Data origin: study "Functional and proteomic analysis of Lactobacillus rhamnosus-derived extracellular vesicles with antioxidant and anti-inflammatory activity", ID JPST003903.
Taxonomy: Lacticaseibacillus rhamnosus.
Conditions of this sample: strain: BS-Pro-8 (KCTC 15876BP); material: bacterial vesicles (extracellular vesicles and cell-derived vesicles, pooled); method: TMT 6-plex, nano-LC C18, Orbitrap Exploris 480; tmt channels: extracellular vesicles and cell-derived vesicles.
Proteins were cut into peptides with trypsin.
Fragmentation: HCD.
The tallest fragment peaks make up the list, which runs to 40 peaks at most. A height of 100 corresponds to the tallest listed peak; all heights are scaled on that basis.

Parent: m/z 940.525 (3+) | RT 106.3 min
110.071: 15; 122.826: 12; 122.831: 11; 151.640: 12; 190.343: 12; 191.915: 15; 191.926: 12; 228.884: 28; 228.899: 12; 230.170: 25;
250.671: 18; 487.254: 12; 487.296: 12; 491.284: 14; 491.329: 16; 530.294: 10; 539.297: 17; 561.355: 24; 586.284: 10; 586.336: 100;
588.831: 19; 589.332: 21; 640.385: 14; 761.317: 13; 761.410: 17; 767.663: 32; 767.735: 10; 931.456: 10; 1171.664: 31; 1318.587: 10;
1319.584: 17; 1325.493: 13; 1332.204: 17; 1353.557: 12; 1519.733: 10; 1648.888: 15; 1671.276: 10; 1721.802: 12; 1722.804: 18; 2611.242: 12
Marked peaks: y8 1171.664; y8 2+ 586.336; b4 640.385; b8 2+ 539.297; b9 2+ 588.831; b13 1648.888; b8-H2O 2+ 530.294; imm. H 110.071; tag ion 230.170; b9 2+ iso1 589.332
ID: [TMT6plex]-EAPIHVSNVMLLDPETNK[TMT6plex]PTR
Match probability: 60%
Neutral mass: 2818.553 Da